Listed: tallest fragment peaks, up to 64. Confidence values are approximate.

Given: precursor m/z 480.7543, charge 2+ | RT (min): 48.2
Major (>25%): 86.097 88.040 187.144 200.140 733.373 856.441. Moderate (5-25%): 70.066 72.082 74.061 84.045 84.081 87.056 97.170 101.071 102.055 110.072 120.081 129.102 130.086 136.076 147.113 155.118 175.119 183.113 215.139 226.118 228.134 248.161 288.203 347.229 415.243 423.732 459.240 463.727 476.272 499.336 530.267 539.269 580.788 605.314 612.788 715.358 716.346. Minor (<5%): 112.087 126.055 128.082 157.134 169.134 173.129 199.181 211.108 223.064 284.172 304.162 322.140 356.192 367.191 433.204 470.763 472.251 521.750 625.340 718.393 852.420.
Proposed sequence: NLQEEVTK
Reliability: 99%
Monoisotopic mass: 959.4924 Da
Source protein: Restin homolog (CLIP-190, Q9VJE5)
Location: 1059-1066
Residues the ladder does not order: none
Annotation:
147.113 → y1
248.161 → y2
347.229 → y3
476.272 → y4
605.314 → y5
733.373 → y6
367.191 → y6(2+)
423.732 → y7(2+)
228.134 → b2
356.192 → b3
129.102 → y1-H2O
130.086 → y1-NH3
459.240 → y4-NH3
715.358 → y6-H2O
716.346 → y6-NH3
211.108 → b2-NH3
87.056 → a1
200.140 → a2
72.082 → immonium V
74.061 → immonium T
84.045 → immonium E-H2O
84.081 → immonium K-NH3
86.097 → immonium L/I
101.071 → immonium Q
102.055 → immonium E

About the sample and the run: Organism(s): Drosophila melanogaster. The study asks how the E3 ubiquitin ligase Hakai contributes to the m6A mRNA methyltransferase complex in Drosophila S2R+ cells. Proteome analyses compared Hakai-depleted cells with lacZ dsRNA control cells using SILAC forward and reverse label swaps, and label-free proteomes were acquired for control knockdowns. Sample details: strain: S2R+; material: cells; genotype: control knockdown (lacZ dsRNA). The peptides come from proteins digested with trypsin. Instrument = Q Exactive Plus; fragmentation = HCD.